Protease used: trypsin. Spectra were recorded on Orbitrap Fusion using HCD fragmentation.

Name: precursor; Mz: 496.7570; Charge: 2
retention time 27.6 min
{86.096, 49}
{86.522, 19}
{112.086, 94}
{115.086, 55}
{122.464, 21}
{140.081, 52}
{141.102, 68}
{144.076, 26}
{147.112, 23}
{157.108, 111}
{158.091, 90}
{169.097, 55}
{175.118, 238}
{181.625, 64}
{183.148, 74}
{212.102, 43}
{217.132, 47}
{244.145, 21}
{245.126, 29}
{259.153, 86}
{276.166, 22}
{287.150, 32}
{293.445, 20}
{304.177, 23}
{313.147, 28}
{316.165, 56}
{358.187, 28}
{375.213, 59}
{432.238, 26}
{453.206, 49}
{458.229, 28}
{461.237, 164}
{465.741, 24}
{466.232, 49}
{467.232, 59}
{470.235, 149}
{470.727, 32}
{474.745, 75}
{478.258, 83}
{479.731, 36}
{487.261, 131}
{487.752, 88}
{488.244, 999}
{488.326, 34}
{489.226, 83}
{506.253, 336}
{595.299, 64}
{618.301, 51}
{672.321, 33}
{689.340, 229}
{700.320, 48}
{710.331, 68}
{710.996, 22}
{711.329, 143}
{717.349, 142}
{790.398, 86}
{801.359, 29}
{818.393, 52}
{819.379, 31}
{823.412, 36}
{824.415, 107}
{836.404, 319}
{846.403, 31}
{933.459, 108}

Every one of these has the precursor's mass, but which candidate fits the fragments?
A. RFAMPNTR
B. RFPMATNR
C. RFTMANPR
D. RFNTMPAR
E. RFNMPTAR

RFAMPNTR, labeled A. b and y ion matches: 11 for A, 5 for B, 5 for C, 5 for D and 5 for E.

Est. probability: 99%
Peaks accounted for: 112.09 [imm. R-NH3], 157.11 [y1-H2O], 158.09 [y1-NH3], 175.12 [y1], 212.10 [internal-PN], 276.17 [y2], 287.15 [b2-NH3], 304.18 [b2], 313.15 [internal-PNT], 358.19 [b3-NH3], 375.21 [b3], 470.24 [y4-NH3], 478.26 [a4], 487.26 [y4], 487.75 [precursor-H2O^2], 488.24 [precursor-NH3^2], 489.23 [b4-NH3], 506.25 [b4], 618.30 [y5], 689.34 [y6], 700.32 [b6-NH3], 717.35 [b6], 790.40 [a7], 818.39 [b7], 819.38 [y7-NH3], 836.40 [y7]